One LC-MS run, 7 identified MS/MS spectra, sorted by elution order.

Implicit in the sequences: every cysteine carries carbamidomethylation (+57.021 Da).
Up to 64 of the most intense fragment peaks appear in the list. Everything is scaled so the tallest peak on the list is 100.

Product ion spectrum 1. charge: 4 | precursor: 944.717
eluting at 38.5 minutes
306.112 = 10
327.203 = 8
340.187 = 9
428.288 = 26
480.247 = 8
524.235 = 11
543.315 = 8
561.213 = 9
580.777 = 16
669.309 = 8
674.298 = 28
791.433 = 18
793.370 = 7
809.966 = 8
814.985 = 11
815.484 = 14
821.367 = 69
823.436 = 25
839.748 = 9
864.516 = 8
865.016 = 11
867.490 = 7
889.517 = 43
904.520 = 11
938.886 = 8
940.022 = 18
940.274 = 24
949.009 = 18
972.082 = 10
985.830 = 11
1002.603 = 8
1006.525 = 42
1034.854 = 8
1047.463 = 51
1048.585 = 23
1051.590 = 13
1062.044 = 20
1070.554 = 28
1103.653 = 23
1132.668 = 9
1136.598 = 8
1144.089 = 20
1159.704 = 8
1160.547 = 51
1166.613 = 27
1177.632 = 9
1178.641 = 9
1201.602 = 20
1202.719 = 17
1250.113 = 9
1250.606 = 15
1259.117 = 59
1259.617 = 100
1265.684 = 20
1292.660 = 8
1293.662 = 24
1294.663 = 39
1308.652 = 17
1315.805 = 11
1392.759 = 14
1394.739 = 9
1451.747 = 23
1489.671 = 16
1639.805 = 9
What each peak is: {"y4": 480.247, "y7 +PFV": 823.436, "y9 +PK": 1048.585, "y10 +E": 1177.632, "y12 +SK": 1392.759, "y14++ +LI": 809.966, "y16++ +YD": 949.009, "y17++ +D": 1006.525, "y18++ +Q": 1070.554, "y19++ +F": 1144.089, "y20++ +D": 1201.602, "y21++ +D": 1259.117, "y21+++": 839.748, "y22++ +V": 1308.652, "y25+++ +PEL": 985.830, "y26+++ +F": 1034.854, "b4": 561.213, "b5 +L": 674.298, "b6 +F": 821.367, "b8 +PE": 1047.463, "b8++": 524.235, "b9 +L": 1160.547, "b9++": 580.777, "b10 +V": 1259.617, "b12 +DD": 1489.671, "y18-NH3++": 1062.044, "y21-H2O++": 1250.113, "y21-NH3++": 1250.606, "b27-H2O++": 1639.805, "a6": 793.370, "int. PEL": 340.187, "int. PELVDD": 669.309, "y10 isotope": 1178.641}
Candidate sequences:
- MYEHLFPELVDDFQDYDLISKEPKPFVFEGK [99%]

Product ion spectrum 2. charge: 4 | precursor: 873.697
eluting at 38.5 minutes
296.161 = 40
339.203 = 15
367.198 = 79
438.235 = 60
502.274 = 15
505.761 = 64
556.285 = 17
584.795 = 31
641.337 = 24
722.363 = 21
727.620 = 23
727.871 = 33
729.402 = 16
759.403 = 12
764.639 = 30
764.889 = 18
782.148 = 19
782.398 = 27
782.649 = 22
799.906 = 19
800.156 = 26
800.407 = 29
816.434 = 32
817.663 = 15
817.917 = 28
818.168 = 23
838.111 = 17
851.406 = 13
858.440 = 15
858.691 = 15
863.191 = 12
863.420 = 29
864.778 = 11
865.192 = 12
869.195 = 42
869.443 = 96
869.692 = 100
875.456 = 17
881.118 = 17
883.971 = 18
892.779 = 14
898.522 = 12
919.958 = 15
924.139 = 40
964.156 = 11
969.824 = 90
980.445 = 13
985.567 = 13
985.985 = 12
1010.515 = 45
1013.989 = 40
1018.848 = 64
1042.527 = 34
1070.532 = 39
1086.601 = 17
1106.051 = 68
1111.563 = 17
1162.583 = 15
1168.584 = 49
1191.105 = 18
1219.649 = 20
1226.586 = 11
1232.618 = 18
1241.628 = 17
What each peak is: {"y4": 502.274, "y6 +NI": 729.402, "y7 +S": 816.434, "y9 +HG": 1010.515, "y9++": 505.761, "y10 +T": 1111.563, "y10++": 556.285, "y11 +G": 1168.584, "y11++": 584.795, "y12++ +I": 641.337, "y17++": 883.971, "y23+++": 838.111, "y24+++ +E": 881.118, "y25+++ +E": 924.139, "y26+++ +H": 969.824, "y27+++ +F": 1018.848, "y28+++ +A": 1042.527, "y29++++ +A": 799.906, "y30++++ +A": 817.663, "b3 +[Gln->pyro-Glu]-QLA": 296.161, "b4 +A": 367.198, "b5 +A": 438.235, "b7 +FH": 722.363, "b8 +E": 851.406, "b9 +E": 980.445, "b11 +FV": 1226.586, "b15++": 863.420, "b16++ +L": 919.958, "b18++ +MG": 1013.989, "b19++ +L": 1070.532, "b20++ +A": 1106.051, "b21++ +I": 1162.583, "b22++ +G": 1191.105, "b23++ +T": 1241.628, "b25+++ +HG": 892.779, "y17-NH3++": 875.456, "b23-H2O++": 1232.618, "a4": 339.203, "precursor-H2O++++": 869.195, "precursor-NH3++++": 869.443, "y29++++ isotope": 800.156, "y29++++ 2nd isotope": 800.407, "y30++++ isotope": 817.917, "y30++++ 2nd isotope": 818.168, "precursor-NH3++++ isotope": 869.692}
Candidate sequences:
- [Gln->pyro-Glu]-QLAAAFHEEFVVREDLMGLAIGTHGSNIQQAR [99%]

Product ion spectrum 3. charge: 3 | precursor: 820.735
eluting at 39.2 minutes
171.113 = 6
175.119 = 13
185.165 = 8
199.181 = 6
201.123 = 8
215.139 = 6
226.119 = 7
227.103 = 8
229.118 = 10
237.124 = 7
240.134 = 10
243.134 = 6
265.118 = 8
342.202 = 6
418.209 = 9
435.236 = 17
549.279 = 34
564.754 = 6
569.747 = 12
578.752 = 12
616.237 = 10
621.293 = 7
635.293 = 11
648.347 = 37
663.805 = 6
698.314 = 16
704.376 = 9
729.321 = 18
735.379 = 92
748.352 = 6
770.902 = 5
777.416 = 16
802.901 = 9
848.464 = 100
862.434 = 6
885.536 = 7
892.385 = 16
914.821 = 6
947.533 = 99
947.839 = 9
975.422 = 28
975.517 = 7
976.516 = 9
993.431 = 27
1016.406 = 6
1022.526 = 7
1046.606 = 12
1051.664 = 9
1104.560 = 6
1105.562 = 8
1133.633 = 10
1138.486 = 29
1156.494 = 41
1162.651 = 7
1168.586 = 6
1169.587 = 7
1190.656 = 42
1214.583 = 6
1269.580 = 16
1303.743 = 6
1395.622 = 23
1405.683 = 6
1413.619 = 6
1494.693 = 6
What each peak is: {"y1 +R": 175.119, "y3 +PY": 435.236, "y4 +N": 549.279, "y5 +V": 648.347, "y6 +S": 735.379, "y7 +I": 848.464, "y8 +V": 947.533, "y9 +V": 1046.606, "y10 +S": 1133.633, "y11 +G": 1190.656, "y12 +I": 1303.743, "b5": 616.237, "b6 +I": 729.321, "b7 +Y": 892.385, "b8 +T": 993.431, "b9 +Y": 1156.494, "b9++": 578.752, "b10 +I": 1269.580, "b10++": 635.293, "b11++ +G": 663.805, "y3-NH3": 418.209, "b8-H2O": 975.422, "b9-H2O": 1138.486, "b9-H2O++": 569.747, "b12-H2O": 1395.622, "b12-H2O++": 698.314, "b13-H2O": 1494.693, "int. IG": 171.113, "int. IS": 201.123, "int. EI-CO": 215.139, "int. YT-CO": 237.124, "int. EI": 243.134, "int. YT": 265.118}
Candidate sequences:
- FDHSEIYTYIGSVVISVNPYR with an M+1 precursor [90%]

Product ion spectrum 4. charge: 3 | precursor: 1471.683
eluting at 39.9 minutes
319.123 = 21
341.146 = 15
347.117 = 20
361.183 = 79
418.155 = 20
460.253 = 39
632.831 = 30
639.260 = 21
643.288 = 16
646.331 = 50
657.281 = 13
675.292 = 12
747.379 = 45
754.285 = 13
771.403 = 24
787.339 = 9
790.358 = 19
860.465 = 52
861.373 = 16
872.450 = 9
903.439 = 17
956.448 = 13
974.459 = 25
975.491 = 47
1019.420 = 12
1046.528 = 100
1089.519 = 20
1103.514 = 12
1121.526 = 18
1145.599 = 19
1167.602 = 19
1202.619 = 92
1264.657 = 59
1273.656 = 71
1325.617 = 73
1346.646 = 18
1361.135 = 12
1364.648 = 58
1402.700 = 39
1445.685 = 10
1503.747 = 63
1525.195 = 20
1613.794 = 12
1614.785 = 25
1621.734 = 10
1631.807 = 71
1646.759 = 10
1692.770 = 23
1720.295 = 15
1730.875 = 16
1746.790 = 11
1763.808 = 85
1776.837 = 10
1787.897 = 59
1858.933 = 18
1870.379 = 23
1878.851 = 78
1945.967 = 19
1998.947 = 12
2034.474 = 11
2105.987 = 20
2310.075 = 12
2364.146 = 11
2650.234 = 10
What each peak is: {"y3 +GER": 361.183, "y4 +V": 460.253, "y5 +W": 646.331, "y6 +T": 747.379, "y7 +L": 860.465, "y8 +D": 975.491, "y9 +A": 1046.528, "y10 +V": 1145.599, "y11 +G": 1202.619, "y12 +A": 1273.656, "y13 +E": 1402.700, "y14 +T": 1503.747, "y15 +Q": 1631.807, "y16 +V": 1730.875, "y17 +G": 1787.897, "y18 +A": 1858.933, "y19 +S": 1945.967, "y20 +C": 2105.987, "y22 +GF": 2310.075, "y25 +PNE": 2650.234, "y25++": 1325.617, "y26++ +A": 1361.135, "y29++ +PCA": 1525.195, "y31++ +KD": 1646.759, "y32++ +F": 1720.295, "y33++ +L": 1776.837, "b2 +CW": 347.117, "b3 +A": 418.155, "b6 +GSL": 675.292, "b7 +W": 861.373, "b8 +L": 974.459, "b9 +F": 1121.526, "b11 +KD": 1364.648, "b13 +PC": 1621.734, "b14 +A": 1692.770, "b15 +A": 1763.808, "y15-H2O": 1613.794, "y15-NH3": 1614.785, "b6-H2O": 657.281, "b8-H2O": 956.448, "b9-H2O": 1103.514, "b11-H2O": 1346.646, "b15-NH3": 1746.790, "a2": 319.123, "int. PNE": 341.146}
Candidate sequences:
- CWAGSLWLFKDPCAAPNEGFCSAGVQTEAGVADLTWVGER [99%]

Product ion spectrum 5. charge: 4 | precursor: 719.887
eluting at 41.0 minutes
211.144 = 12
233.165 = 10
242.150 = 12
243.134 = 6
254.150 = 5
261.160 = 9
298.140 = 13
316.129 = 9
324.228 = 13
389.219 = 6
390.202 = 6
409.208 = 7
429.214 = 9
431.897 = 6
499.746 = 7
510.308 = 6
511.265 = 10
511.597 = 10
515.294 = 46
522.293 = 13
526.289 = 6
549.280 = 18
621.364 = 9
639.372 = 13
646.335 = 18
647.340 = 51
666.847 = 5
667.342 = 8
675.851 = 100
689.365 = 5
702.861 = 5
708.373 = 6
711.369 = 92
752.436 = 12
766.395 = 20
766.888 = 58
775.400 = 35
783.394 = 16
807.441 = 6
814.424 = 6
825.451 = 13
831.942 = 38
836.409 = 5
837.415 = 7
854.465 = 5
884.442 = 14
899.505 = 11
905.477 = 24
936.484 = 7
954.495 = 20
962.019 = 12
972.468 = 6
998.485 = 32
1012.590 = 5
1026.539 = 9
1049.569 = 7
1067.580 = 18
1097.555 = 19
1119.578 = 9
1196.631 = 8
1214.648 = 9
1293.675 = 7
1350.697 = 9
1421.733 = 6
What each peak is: {"y4": 515.294, "y5 +M": 646.335, "y6 +H": 783.394, "y7 +T": 884.442, "y8 +N": 998.485, "y8++": 499.746, "y9 +V": 1097.555, "y9++": 549.280, "y10 +V": 1196.631, "y11 +P": 1293.675, "y11++": 647.340, "y11+++": 431.897, "y12 +G": 1350.697, "y12++": 675.851, "y13 +A": 1421.733, "y13++": 711.369, "y14++ +Q": 775.400, "y15++ +L": 831.942, "y16++ +F": 905.477, "y17++ +L": 962.019, "y18++ +E": 1026.539, "y19++ +W": 1119.578, "y22+++ +PLL": 854.465, "b5": 526.289, "b6 +L": 639.372, "b7 +W": 825.451, "b8 +E": 954.495, "b9 +L": 1067.580, "b10 +F": 1214.648, "y12-H2O++": 666.847, "y12-NH3++": 667.342, "y13-NH3++": 702.861, "y14-H2O++": 766.395, "y14-NH3++": 766.888, "b3-H2O": 298.140, "b6-H2O": 621.364, "b7-H2O": 807.441, "b8-H2O": 936.484, "b9-H2O": 1049.569, "int. PL": 211.144, "int. LF-CO": 233.165, "int. LQ": 242.150, "int. EL": 243.134, "int. GPV": 254.150, "int. LF": 261.160, "int. WE": 316.129, "int. PLL": 324.228, "int. FLQ": 389.219, "int. ELF": 390.202, "int. LWE": 429.214, "int. PLLW": 510.308, "int. PLLWEL": 752.436}
Candidate sequences:
- VSEPLLWELFLQAGPVVNTHMPKDR [99%]

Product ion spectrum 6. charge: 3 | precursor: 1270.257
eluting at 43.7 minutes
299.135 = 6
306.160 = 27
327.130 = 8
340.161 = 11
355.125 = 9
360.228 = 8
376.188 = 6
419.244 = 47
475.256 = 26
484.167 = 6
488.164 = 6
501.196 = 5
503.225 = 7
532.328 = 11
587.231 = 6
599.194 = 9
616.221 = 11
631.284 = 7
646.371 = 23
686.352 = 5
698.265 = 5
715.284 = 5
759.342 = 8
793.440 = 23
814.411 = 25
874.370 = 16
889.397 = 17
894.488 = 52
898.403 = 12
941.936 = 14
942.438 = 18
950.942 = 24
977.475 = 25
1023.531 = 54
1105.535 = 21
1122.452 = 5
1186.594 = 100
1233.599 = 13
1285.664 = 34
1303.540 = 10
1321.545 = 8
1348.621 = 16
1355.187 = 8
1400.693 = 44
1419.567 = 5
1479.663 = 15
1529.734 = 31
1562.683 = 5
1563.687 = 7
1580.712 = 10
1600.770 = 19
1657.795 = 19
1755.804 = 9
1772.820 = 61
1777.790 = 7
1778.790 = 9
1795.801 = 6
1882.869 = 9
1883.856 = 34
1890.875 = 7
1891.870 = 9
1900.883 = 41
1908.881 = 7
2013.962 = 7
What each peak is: {"y2 +MR": 306.160, "y3 +I": 419.244, "y4 +I": 532.328, "y5 +N": 646.371, "y6 +F": 793.440, "y7 +T": 894.488, "y8 +E": 1023.531, "y9 +Y": 1186.594, "y10 +V": 1285.664, "y11 +D": 1400.693, "y12 +E": 1529.734, "y13 +A": 1600.770, "y14 +G": 1657.795, "y15 +N[Deamidated]": 1772.820, "y16 +Q": 1900.883, "y16++": 950.942, "y17 +I": 2013.962, "b3 +VFL": 360.228, "b4 +D": 475.256, "b6 +PN": 686.352, "b7 +Q": 814.411, "b8 +Y": 977.475, "b9 +Q": 1105.535, "b10 +Q": 1233.599, "b11 +D": 1348.621, "b12 +M": 1479.663, "b13 +T": 1580.712, "b15 +NT": 1795.801, "b16 +I": 1908.881, "y15-NH3": 1755.804, "y16-H2O": 1882.869, "y16-NH3": 1883.856, "y16-H2O++": 941.936, "y16-NH3++": 942.438, "b13-NH3": 1563.687, "b15-H2O": 1777.790, "b16-H2O": 1890.875, "b16-NH3": 1891.870, "int. DPN": 327.130, "int. PNQ": 340.161, "int. FLD": 376.188, "int. PNQY": 503.225, "int. PNQYQ": 631.284, "int. PNQYQQ": 759.342, "b15-H2O isotope": 1778.790}
Candidate sequences:
- VFLDPNQYQQDMTNTIQN[Deamidated]GAEDVYETFNIIMR [99%]

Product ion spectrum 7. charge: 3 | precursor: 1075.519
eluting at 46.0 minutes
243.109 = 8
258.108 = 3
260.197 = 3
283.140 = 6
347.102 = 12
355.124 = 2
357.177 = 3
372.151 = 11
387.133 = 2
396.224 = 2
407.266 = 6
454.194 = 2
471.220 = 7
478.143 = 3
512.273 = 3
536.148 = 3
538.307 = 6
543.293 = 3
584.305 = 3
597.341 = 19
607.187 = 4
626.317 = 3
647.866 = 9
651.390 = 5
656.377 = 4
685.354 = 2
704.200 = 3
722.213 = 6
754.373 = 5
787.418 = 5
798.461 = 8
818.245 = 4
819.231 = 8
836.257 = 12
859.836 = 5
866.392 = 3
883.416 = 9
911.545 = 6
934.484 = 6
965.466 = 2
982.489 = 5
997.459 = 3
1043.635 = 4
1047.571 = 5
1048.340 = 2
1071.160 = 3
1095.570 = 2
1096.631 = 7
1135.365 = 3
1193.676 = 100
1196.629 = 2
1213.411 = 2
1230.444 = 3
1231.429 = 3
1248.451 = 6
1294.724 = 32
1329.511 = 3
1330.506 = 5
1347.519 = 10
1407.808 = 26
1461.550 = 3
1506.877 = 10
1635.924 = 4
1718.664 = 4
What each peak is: {"y2 +LK": 260.197, "y3 +F": 407.266, "y4 +M": 538.307, "y5 +L": 651.390, "y6 +F": 798.461, "y7 +L": 911.545, "y9 +GQ": 1096.631, "y10 +P": 1193.676, "y10++": 597.341, "y11 +T": 1294.724, "y11++": 647.866, "y12 +L": 1407.808, "y13 +V": 1506.877, "y14 +E": 1635.924, "b3 +GEC": 347.102, "b4 +M": 478.143, "b5 +E": 607.187, "b6 +D": 722.213, "b7 +N": 836.257, "b9 +PD": 1048.340, "b10 +S": 1135.365, "b11 +L": 1248.451, "b12 +V": 1347.519, "b15 +NQE": 1718.664, "b6-H2O": 704.200, "b7-H2O": 818.245, "b7-NH3": 819.231, "b11-H2O": 1230.444, "b11-NH3": 1231.429, "b12-H2O": 1329.511, "b12-NH3": 1330.506, "int. NQ": 243.109, "int. QE": 258.108, "int. PGQ": 283.140, "int. QEV": 357.177, "int. NQE": 372.151, "int. PGQL": 396.224, "int. VNQE": 471.220, "int. PDSLV": 512.273, "int. CMED": 536.148, "int. PGQLF": 543.293, "int. PDSLVN": 626.317, "int. PGQLFL": 656.377}
Candidate sequences:
- GECMEDNPDSLVNQEVLTPGQLFLMFLK [99%]

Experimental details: Sample origin: Homo sapiens. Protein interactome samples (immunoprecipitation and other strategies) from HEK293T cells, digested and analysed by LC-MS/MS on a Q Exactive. The sample: strain: HEK293T; material: cells; treatment: MAGED2 R446C bait; genotype: MAGED2 R446C. The proteins had been digested by trypsin. Fragmentation technique: HCD.